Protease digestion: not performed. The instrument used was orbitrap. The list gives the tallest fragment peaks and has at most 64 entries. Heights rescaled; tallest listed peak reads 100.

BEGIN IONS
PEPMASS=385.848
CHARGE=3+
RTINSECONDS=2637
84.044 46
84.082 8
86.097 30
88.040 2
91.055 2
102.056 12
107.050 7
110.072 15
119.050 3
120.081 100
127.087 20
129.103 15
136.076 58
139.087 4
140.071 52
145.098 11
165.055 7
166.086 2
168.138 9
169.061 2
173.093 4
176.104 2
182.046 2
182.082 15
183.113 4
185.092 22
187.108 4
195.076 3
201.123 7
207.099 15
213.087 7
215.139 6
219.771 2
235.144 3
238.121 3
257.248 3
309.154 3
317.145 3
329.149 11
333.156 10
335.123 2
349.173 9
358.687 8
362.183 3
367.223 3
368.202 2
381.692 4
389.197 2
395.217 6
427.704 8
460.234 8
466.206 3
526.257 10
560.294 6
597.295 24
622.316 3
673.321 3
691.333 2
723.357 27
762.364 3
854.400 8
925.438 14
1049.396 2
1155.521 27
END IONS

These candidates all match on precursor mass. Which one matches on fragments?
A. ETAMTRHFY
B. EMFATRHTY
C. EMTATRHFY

ETAMTRHFY, choice A.

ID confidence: secure
Peak identities: 84.04 (imm(E-H2O)) | 102.06 (a1) | 110.07 (imm(H)) | 120.08 (imm(F)) | 136.08 (imm(Y)) | 182.08 (y1) | 213.09 (b2-H2O) | 329.15 (y2) | 362.18 (y5++) | 389.20 (internal MTR) | 395.22 (internal TRH) | 427.70 (y6++) | 460.23 (internal AMTR) | 466.21 (y3) | 526.26 (internal MTRH) | 622.32 (y4) | 723.36 (y5) | 854.40 (y6) | 925.44 (y7) | 1155.52 (parent)